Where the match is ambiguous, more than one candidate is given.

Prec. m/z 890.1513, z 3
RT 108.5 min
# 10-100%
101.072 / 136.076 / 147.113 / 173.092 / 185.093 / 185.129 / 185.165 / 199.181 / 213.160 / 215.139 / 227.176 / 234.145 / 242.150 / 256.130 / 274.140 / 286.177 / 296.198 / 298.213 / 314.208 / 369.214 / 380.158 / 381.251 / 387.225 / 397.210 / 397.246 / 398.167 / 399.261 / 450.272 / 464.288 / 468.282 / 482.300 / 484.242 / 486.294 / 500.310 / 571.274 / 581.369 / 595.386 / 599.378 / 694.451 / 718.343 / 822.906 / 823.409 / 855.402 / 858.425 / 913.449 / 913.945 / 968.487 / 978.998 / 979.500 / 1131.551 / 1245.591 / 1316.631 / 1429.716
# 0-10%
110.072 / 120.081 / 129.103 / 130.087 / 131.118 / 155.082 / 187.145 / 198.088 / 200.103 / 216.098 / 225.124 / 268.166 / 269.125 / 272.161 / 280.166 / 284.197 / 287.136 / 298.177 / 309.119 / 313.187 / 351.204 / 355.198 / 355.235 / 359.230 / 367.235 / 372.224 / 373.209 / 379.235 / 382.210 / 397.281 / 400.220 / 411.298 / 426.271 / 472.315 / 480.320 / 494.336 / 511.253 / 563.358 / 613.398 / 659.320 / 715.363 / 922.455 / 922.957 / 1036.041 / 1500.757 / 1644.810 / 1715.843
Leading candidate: VLTTALLLQAGSALANYIHFSSYSK (confidence 0.99)
PTMs: none
Elemental formula: C123H194N30O36
Theoretical neutral mass: 2667.4272 Da
Error: +1.8 ppm
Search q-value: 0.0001
Source protein: Integral membrane protein GPR180 (GPR180, Q86V85)
Position in protein: 208-232
Measured neutral mass: 2667.432 Da
Stretches of unproven order: V1-L2, T4-A5, G11-S12
Assigned peaks:
| m/z | ion |
|---|---|
| 101.07 | imm Q |
| 110.07 | imm H |
| 120.08 | imm F |
| 129.10 | y1-H2O |
| 130.09 | y1-NH3 |
| 136.08 | imm Y |
| 147.11 | y1 |
| 155.08 | TA-H2O internal |
| 173.09 | TA internal |
| 185.13 | AL internal |
| 185.17 | a2 |
| 187.15 | LT-CO internal |
| 198.09 | AGS-H2O internal |
| 199.18 | LL-CO internal |
| 200.10 | QA internal |
| 213.16 | b2 |
| 215.14 | LT internal |
| 216.10 | AGS internal |
| 227.18 | LL internal |
| 234.15 | y2 |
| 242.15 | LQ internal |
| 256.13 | TTA-H2O internal |
| 268.17 | TAL-H2O internal |
| 272.16 | SAL internal |
| 274.14 | TTA internal |
| 286.18 | TAL internal |
| 287.14 | AGSA internal |
| 296.20 | b3-H2O |
| 298.21 | ALL internal |
| 313.19 | LQA internal |
| 314.21 | b3 |
| 355.24 | LLQ internal |
| 387.23 | LTTA internal |
| 397.21 | y3 |
| 397.25 | b4-H2O |
| 399.26 | TALL internal |
| 411.30 | ALLL internal |
| 426.27 | LLQA internal |
| 468.28 | b5-H2O |
| 484.24 | y4 |
| 486.29 | b5 |
| 571.27 | y5 |
| 581.37 | b6-H2O |
| 599.38 | b6 |
| 694.45 | b7-H2O |
| 715.36 | y12^2 |
| 718.34 | y6 |
| 822.91 | y15^2 |
| 823.41 | y15^2 isotope |
| 855.40 | y7 |
| 858.43 | y16^2 |
| 913.45 | y17-H2O^2 |
| 913.95 | y17-NH3^2 |
| 922.46 | y17^2 |
| 922.96 | y17^2 isotope |
| 968.49 | y8 |
| 979.00 | y18^2 |
| 979.50 | y18^2 isotope |
| 1131.55 | y9 |
| 1245.59 | y10 |
| 1316.63 | y11 |
| 1429.72 | y12 |
| 1500.76 | y13 |
| 1644.81 | y15 |
| 1715.84 | y16 |

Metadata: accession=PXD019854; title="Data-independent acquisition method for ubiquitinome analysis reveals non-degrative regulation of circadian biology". Species sampled: Homo sapiens. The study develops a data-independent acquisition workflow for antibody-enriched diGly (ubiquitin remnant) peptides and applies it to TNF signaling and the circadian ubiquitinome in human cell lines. Conditions of this sample: strain: U2OS; material: cells; treatment: MG132 (proteasome inhibitor); dose: 10 µM; time: 4 h; medium: DMEM with 10% fetal bovine serum; extract: diGly (K-ε-GG) antibody enrichment; fraction: pool P2. The peptides result from digestion with trypsin. MS/MS on Q Exactive, fragmentation by HCD.